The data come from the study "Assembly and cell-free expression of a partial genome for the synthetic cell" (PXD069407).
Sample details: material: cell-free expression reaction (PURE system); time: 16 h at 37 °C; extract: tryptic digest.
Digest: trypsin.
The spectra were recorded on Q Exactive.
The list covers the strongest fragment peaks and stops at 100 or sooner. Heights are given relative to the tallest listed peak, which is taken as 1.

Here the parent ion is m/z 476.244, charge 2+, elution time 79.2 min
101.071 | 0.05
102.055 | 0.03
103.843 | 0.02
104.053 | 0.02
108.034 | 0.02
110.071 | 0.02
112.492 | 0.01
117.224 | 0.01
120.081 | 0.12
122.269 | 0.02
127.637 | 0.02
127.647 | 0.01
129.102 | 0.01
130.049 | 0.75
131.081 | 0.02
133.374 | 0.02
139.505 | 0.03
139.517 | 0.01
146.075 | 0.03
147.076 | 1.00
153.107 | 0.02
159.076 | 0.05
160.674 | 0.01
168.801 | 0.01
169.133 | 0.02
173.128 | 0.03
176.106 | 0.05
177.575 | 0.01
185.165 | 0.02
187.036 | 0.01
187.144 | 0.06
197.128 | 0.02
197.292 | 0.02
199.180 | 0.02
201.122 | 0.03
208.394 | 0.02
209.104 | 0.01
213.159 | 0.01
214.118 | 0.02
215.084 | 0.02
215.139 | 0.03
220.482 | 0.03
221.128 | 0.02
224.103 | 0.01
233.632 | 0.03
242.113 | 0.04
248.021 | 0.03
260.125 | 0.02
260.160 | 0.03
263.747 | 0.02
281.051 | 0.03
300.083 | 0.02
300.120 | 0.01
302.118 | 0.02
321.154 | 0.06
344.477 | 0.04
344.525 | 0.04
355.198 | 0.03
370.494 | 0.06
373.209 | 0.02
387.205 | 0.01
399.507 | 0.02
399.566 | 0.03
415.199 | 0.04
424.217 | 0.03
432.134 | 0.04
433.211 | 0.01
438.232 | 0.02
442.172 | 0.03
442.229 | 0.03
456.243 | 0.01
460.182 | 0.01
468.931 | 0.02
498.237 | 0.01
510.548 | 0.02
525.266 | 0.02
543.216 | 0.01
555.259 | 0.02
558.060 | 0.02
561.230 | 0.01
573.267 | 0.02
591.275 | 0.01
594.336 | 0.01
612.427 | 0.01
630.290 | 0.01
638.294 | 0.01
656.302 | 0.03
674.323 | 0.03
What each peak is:
ion	m/z
y(1) +Q	147.076
y(2) +I	260.160
b(2) +TG	159.076
b(3) +T	260.125
b(4) +L	373.209
b(6) +SM	591.275
y(1)-NH3	130.049
b(3)-H2O	242.113
b(4)-H2O	355.198
b(5)-H2O	442.229
b(6)-H2O	573.267
b(7)-H2O	674.323
a(2)	131.081
internal LS-CO	173.128
internal TL-CO	187.144
internal TL-H2O	197.128
internal LS	201.122
internal TL	215.139
internal TLSM	433.211
Imm-Q	101.071
Imm-M	104.053
Top hit: TGTLSMTIQ
Chance of being right: 98%
Molecular formula: C39H70N10O15S
Matched intensity: 60%
Backbone bonds with an ion: 6 of 8
Protein match: Glycerol-3-phosphate acyltransferase (plsB, P58130)
Location: 399-407
Precursor neutral mass: 950.473 Da
Specificity: one end was not made by the enzyme
Stretches of unproven order: T1-G2, S5-M6